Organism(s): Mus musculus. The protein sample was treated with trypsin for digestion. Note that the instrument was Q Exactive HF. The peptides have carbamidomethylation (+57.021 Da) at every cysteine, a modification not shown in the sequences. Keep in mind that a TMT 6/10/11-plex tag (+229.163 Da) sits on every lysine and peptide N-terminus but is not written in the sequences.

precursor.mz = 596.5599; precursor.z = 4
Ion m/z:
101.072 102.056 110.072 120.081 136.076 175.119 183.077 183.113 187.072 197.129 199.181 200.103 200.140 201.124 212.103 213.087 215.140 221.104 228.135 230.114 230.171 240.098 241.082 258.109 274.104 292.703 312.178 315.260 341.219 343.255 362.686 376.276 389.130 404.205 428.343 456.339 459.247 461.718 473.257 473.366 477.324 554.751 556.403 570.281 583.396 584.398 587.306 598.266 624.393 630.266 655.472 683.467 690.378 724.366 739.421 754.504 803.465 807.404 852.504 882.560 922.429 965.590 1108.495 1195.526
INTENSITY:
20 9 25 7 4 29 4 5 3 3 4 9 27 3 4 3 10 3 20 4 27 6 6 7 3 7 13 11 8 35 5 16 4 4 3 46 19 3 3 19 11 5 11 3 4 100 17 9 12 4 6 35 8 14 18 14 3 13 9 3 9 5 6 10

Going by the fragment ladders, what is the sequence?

A precursor at m/z 596.5599 with charge 4+ means a neutral mass of 2382.210 Da.

y fragments, read from the C-terminus, starting with one water and one proton (19.018):
y1 175.119: +156.101 = R
y2 312.178: +137.059 = H
y3 459.247: +147.069 = F
y4 587.306: +128.059 = Q
y5 724.366: +137.060 = H
From the final y ion to the full peptide (MH+): 1658.85 = residues left unassigned

b ladder, starting at 1.007 for a proton, read from the N-terminus:
b1 343.255: +342.248 = L/I with the terminal +229.16
b2 456.339: +113.084 = L/I
b3 584.398: +128.059 = Q
b4 683.467: +99.069 = V
b5 754.504: +71.037 = A
b6 882.560: +128.056 = Q

b 882.560 plus y 724.366 differs from the neutral mass plus two protons by 777.30 = residues left unassigned

That gives LLQVAQ<777.30>HQFHR; these steps do not settle the rest. I and L are not distinguished.

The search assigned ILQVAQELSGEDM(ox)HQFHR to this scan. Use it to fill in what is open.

777.30: ELSGEDM(ox), 777.285 by calculation
Peptide mass: 2382.195 Da (calculated).

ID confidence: firm
Fragment ions: 101.072 imm(Q) | 102.056 imm(E) | 110.072 imm(H) | 120.081 imm(F) | 175.119 y1 | 183.113 int(LS-H2O) | 187.072 int(GE) | 200.103 int(AQ) | 200.140 int(QV-CO) | 201.124 int(LS) | 228.135 int(QV) | 230.114 int(QE-CO) | 230.171 intact tag | 240.098 int(QE-H2O) | 258.109 int(QE) | 274.104 int(SGE) | 312.178 y2 | 315.260 a1 | 341.219 int(LQV) | 343.255 b1 | 362.686 y5++ | 389.130 int(SGED) | 428.343 a2 | 456.339 b2 | 459.247 y3 | 556.403 a3 | 570.281 y4-NH3 | 584.398 b3 | 587.306 y4 | 598.266 y10-CH4SO++ | 630.266 y10++ | 655.472 a4 | 683.467 b4 | 724.366 y5 | 754.504 b5 | 807.404 y6-CH4SO | 882.560 b6 | 922.429 y7-CH4SO | 1108.495 y9-CH4SO | 1195.526 y10-CH4SO